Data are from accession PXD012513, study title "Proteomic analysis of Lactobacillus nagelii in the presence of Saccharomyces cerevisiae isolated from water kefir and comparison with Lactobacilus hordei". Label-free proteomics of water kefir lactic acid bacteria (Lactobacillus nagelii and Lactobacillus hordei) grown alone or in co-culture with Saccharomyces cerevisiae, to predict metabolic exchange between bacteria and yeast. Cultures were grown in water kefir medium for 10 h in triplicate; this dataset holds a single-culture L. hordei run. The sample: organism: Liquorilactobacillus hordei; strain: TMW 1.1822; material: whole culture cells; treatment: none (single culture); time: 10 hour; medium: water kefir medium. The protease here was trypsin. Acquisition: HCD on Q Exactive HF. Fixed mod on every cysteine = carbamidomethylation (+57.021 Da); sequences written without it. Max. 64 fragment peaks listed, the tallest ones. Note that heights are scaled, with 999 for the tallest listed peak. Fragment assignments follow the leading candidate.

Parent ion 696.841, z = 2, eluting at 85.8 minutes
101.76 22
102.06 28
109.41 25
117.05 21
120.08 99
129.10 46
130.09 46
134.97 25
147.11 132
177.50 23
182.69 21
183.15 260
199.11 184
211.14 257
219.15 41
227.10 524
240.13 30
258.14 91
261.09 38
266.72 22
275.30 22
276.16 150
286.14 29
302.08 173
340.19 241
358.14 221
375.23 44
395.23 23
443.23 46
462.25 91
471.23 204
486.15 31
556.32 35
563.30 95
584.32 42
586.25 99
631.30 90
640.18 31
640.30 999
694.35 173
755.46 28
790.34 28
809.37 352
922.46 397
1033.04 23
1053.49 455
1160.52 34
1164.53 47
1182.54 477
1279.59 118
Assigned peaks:
- 147.11: y1 +K
- 276.16: y2 +E
- 375.23: y3 +V
- 462.25: y4 +S
- 563.30: y5 +T
- 694.35: y6 +M
- 809.37: y7 +D
- 922.46: y8 +L
- 1053.49: y9 +M
- 1182.54: y10 +E
- 1279.59: y11 +P
- 640.30: y11^2+
- 211.14: b2 +LP
- 340.19: b3 +E
- 471.23: b4 +M
- 584.32: b5 +L
- 129.10: y1-18
- 130.09: y1-17
- 258.14: y2-18
- 1164.53: y10-18
- 631.30: y11-18^2+
- 183.15: a2
- 443.23: a4
- 556.32: a5
- 199.11: internal PE-28
- 227.10: internal PE
- 261.09: internal EM
- 358.14: internal PEM
- 586.25: internal PEMLD
- 102.06: immonium E
Matches:
#1 LPEMLDMTSVEK (0.99)
Modifications: none
Theoretical neutral mass: 1391.6676 Da
Matched intensity: 89%
Backbone bonds with an ion: 11 of 11
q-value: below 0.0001
Protein match: Lactate dehydrogenase (BSQ49_06755, A0A3S6QQF8)